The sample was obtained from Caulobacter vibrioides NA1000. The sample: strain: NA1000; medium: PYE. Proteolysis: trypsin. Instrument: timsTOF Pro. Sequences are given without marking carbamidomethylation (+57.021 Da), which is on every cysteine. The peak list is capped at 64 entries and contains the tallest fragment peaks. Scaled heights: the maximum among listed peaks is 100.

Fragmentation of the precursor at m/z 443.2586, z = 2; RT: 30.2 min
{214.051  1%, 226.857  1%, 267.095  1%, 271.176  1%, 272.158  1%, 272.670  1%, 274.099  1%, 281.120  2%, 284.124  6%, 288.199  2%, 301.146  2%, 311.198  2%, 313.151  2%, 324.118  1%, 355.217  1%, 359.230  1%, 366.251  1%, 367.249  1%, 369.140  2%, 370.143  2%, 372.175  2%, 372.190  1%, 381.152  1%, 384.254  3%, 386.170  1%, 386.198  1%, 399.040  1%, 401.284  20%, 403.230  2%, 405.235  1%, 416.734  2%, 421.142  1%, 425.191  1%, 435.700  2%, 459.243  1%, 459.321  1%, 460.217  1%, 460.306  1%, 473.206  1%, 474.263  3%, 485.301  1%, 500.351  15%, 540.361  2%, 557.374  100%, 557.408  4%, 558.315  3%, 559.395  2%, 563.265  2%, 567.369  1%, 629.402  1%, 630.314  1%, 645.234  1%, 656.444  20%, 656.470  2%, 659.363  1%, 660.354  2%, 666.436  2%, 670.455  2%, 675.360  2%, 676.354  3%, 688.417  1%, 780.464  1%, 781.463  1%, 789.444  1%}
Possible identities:
1) DNVGVLLR	secure
Chemical formula: C38H68N12O12; Matched intensity: 64%; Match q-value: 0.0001; Organism: Caulobacter vibrioides; Observed mass: 884.503 Da; Cleavage: one end was not made by the enzyme; Order not shown by the fragments: D1-N2, L7-R8
Peak assignments: 288.199 y2; 401.284 y3; 500.351 y4; 557.374 y5; 656.444 y6; 386.170 b4; 271.176 y2-NH3; 384.254 y3-NH3; 369.140 b4-NH3; 301.146 a3